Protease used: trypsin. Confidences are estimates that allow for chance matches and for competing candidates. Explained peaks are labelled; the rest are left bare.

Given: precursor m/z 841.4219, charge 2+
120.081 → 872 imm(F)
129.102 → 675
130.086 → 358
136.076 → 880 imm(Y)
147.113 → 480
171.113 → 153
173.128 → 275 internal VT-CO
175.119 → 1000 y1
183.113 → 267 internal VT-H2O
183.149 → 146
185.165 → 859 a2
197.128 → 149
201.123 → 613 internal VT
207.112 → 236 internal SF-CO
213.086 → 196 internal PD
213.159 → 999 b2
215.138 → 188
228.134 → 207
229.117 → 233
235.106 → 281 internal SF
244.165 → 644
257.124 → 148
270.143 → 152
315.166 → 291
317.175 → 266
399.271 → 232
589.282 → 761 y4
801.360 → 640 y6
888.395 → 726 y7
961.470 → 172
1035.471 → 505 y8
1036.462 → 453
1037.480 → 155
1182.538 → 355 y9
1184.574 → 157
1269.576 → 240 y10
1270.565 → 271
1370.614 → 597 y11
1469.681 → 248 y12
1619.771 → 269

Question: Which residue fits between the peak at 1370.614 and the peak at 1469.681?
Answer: Observed 99.067, residue mass 99.068, matched to valine (V).

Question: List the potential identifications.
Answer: LVVTSFFSPDNYHR
Reliability: confident, 99%

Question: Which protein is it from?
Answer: Splicing factor U2AF subunit (C4Q2F6), residues 505 to 518.

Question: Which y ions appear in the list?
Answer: y1, y4, y6, y7, y8, y9, y10, y11 and y12.

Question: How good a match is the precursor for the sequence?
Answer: Taking 841.4203 as the calculated m/z, the error equals +1.9 ppm.

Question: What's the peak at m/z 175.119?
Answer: m/z 175.119 is identified as y1, representing the last residue (R), charge 1+.